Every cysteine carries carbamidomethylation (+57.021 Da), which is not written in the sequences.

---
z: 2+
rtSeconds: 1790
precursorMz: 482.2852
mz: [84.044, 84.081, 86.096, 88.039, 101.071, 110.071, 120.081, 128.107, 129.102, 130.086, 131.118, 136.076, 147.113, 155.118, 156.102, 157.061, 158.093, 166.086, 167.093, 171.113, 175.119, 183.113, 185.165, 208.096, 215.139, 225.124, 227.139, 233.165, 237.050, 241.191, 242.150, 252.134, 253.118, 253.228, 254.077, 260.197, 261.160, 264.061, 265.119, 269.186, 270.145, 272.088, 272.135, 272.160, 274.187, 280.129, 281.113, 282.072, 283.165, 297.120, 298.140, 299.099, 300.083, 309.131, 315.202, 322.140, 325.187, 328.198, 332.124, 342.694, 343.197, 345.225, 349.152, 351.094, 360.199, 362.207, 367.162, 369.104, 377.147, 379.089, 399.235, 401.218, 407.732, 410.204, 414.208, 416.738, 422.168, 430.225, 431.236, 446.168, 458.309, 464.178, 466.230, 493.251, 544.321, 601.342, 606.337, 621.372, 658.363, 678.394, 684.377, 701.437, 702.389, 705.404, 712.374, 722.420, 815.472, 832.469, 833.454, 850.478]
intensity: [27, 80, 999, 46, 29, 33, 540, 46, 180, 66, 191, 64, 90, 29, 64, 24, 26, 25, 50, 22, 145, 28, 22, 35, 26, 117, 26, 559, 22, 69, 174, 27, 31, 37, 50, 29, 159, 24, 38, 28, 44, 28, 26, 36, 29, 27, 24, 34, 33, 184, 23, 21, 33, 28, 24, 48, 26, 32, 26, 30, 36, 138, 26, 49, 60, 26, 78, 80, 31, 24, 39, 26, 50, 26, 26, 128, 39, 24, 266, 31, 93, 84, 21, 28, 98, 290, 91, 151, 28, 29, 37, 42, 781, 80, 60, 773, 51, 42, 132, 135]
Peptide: IQTYIAVR (99%)
Modified residues: none | Calculated mass: 962.5549 Da | Cleavages seen: 7 of 7 | Precursor neutral mass: 962.556 Da | Residues the ladder does not order: none
Fragment annotation: [(86.096, "immonium L/I"), (722.420, "y6"), (242.150, "b2"), (621.372, "y5"), (175.119, "y1"), (345.225, "y3"), (850.478, "y7"), (833.454, "y7-NH3"), (416.738, "y7-H2O 2+"), (225.124, "b2-NH3"), (458.309, "y4"), (136.076, "immonium Y"), (832.469, "y7-H2O"), (343.197, "b3"), (328.198, "y3-NH3"), (274.187, "y2"), (101.071, "immonium Q"), (84.044, "immonium Q-NH3"), (158.093, "y1-NH3"), (325.187, "b3-H2O"), (315.202, "a3")]

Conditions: Species of origin: Prevotella intermedia ATCC 25611 = DSM 20706. The sample: strain: ATCC 25611. enzyme=trypsin. Analysis was carried out on Orbitrap Fusion Lumos.